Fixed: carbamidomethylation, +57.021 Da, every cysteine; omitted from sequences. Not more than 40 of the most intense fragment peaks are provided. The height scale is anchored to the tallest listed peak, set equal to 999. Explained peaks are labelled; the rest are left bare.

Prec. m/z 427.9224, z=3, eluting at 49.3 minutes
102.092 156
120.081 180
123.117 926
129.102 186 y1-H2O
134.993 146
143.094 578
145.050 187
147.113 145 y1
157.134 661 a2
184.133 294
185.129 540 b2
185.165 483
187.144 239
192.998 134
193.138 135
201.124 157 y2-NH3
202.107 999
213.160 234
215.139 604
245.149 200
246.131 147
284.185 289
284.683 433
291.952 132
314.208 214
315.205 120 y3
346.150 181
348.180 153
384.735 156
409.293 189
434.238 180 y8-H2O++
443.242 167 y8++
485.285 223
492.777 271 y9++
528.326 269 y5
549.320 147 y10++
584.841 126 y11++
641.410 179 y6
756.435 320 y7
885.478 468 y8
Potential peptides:
1. LALVEDLGRPAK [99%]
Calculated mass: 1280.7452 Da | Error: +0.1 ppm | Explained intensity: 34% | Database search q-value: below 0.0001 | Protein match: Uncharacterized protein (Esi_0220_0016, D8LIM4) | Taxon: Ectocarpus siliculosus | Observed mass: 1280.745 Da | Residues whose order the peaks leave open: G8-R9, P10-A11

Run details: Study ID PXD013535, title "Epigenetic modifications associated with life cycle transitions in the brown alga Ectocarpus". Organism(s): Ectocarpus siliculosus. The sample: strain: Ec32; material: histones from isolated nuclei; extract: acid-extracted histones, SDS-PAGE gel band, protease digest. Digestion: trypsin. Data were collected with HCD fragmentation on Q Exactive HF-X.